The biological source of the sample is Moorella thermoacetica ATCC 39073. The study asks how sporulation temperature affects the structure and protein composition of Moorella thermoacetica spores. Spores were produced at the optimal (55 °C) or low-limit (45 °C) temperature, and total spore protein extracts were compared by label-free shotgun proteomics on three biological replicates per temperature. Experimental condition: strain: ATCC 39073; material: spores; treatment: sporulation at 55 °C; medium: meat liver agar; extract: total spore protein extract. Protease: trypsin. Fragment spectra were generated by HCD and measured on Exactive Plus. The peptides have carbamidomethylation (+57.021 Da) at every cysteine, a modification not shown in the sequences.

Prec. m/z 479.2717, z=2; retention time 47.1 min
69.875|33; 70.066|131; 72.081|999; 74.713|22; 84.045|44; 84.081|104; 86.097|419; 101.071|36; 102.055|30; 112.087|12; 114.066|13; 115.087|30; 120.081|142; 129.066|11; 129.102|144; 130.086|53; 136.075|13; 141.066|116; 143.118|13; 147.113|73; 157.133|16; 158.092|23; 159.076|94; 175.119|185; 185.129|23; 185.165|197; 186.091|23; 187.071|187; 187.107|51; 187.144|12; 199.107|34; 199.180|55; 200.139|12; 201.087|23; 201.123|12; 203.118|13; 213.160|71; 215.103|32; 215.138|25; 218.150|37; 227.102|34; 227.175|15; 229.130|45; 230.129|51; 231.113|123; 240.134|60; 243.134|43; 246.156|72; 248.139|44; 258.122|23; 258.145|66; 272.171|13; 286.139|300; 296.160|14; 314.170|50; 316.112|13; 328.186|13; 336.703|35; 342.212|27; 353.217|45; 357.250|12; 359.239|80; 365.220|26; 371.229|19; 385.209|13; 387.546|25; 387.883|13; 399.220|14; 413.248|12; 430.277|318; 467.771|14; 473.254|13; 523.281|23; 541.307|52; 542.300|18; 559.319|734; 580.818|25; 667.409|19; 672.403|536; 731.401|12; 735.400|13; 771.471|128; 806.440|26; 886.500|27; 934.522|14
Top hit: ADVIEALAR (confident)
Mods: none; Error: -0.3 ppm; Matched intensity: 74%; Backbone bonds with an ion: 8 of 8; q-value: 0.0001
Interpreted peaks:
72.081 → imm. V
559.319 → y5
672.403 → y6
86.097 → imm. L/I
430.277 → y4
286.139 → b3
185.165 → internal VI-CO
187.071 → b2
175.119 → y1
771.471 → y7
159.076 → a2
359.239 → y3
246.156 → y2
213.160 → internal VI
258.145 → a3
541.307 → y5-H2O
187.107 → internal DV-CO
314.170 → internal IEA
229.130 → y2-NH3
84.045 → imm. E-H2O
243.134 → internal IE
336.703 → y6++
215.103 → internal DV
102.055 → imm. E
886.500 → y8
342.212 → y3-NH3
215.138 → internal IE-CO
158.092 → y1-NH3
185.129 → internal AL
201.087 → internal EA
371.229 → a4
157.133 → internal AL-CO
296.160 → internal IEA-H2O
399.220 → b4
328.186 → internal DVI
385.209 → internal EALA
112.087 → imm. R-NH3
413.248 → y4-NH3